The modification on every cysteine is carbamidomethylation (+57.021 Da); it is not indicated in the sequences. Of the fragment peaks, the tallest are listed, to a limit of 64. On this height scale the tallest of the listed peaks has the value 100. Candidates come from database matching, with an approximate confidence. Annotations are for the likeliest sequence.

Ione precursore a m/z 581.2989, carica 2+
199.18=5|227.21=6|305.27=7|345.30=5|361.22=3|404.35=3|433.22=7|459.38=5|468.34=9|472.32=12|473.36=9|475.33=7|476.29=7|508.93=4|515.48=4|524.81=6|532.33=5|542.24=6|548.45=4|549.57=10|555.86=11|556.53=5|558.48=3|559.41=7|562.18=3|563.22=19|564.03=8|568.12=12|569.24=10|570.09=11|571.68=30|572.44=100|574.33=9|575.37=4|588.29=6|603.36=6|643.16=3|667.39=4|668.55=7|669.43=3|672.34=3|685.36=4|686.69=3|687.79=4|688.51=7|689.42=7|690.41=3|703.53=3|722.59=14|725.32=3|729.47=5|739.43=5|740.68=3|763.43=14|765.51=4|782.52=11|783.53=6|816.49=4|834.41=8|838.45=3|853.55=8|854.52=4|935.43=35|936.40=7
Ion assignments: y3 433.22 | y4 532.33 | y5 603.36 | y6 763.43 | y7 834.41 | y8 935.43 | y8++ 468.34 | y9++ 524.81 | b2 227.21 | b5 559.41 | b7 729.47 | y7-H2O 816.49 | a2 199.18 | precursor-H2O++ 572.44 | y8 M+1 936.40
Proposed peptide: ILTACAVEER (confident, 99%)
Formula: C48H84N14O17S
Error: -2.3 ppm
Explained intensity: 40%
Backbone bonds with an ion: 7 of 9
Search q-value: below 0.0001
Observed mass: 1160.583 Da
Order not fixed by the main ion series: E8-R10

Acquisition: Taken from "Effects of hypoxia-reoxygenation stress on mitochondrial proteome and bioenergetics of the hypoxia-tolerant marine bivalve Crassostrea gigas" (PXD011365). The sample was prepared from Magallana gigas. The sample: material: gill mitochondria; extract: phosphoprotein-enriched mitochondrial proteins. Enzyme: trypsin. The fragment scans are low resolution (about ±0.5 m/z).